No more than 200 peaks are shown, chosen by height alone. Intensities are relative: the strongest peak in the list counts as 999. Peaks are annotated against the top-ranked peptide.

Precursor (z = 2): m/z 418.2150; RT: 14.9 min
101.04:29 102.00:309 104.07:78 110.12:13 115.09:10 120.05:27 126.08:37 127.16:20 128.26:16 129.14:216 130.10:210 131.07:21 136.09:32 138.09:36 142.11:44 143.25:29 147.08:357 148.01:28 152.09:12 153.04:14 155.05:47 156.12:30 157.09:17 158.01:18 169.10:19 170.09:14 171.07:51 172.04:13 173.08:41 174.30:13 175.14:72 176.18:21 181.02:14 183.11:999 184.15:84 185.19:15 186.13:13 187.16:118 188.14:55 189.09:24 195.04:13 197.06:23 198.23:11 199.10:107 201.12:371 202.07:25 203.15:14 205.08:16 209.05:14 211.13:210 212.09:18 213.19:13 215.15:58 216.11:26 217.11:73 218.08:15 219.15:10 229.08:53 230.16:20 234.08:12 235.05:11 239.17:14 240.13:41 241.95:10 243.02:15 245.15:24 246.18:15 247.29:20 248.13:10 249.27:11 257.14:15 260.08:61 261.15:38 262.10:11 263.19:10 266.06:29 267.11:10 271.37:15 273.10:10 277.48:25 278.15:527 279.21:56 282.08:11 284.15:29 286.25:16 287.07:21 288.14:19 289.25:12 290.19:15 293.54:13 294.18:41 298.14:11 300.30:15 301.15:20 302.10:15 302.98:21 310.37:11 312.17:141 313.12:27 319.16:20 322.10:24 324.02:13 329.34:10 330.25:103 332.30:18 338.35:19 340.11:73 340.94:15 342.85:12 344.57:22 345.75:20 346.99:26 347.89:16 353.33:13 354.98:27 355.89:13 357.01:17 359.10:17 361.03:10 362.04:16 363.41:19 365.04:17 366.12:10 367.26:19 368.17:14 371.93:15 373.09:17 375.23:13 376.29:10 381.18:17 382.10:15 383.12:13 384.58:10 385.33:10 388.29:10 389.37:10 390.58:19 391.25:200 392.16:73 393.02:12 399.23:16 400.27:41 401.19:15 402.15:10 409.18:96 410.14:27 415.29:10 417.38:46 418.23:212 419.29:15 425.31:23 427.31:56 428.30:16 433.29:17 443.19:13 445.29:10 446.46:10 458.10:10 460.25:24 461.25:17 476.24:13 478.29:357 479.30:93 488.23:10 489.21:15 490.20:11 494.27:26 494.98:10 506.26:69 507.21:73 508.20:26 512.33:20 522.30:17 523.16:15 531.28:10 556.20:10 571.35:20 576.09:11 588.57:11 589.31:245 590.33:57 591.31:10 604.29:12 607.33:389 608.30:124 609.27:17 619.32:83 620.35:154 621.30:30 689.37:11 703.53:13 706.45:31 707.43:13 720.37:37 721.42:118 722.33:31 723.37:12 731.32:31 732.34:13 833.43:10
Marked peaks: 147.08 = y1, 278.15 = y2, 391.25 = y3, 478.29 = y4, 607.33 = y5, 706.45 = y6, 229.08 = b2, 129.14 = y1-H2O, 460.25 = y4-H2O, 589.31 = y5-H2O, 211.13 = b2-H2O, 340.11 = b3-H2O, 102.00 = a1, 201.12 = a2, 330.25 = a3, 409.18 = precursor-H2O 2+, 104.07 = M immonium, 392.16 = y3 isotope, 479.30 = y4 isotope, 608.30 = y5 isotope, 707.43 = y6 isotope
Best candidate: EVESIMK - confident, 99%
Modifications: none | Calculated monoisotopic mass: 834.4157 Da | Precursor error: -0.3 ppm | Intensity explained: 41% | Backbone bonds with an ion: 6 of 6 | From protein: PfkB domain protein (Ccel_3191, B8I0F5) | Observed mass: 834.415 Da | Order taken from the database: none

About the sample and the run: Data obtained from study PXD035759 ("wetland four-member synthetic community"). Conditions of this sample: organism: Ruminiclostridium cellulolyticum + Desulfovibrio vulgaris + Methanospirillum hungatei + Methanosaeta concilii; strain: H10 + Hildenborough + JF-1 + GP6; material: cells (quad-culture cell pellet); medium: modified VM medium with 10 g/L cellulose. Protease for the digest: trypsin. The instrument was LTQ Orbitrap Elite, and the fragmentation method was HCD. Fragment m/z values are accurate only to about 0.5.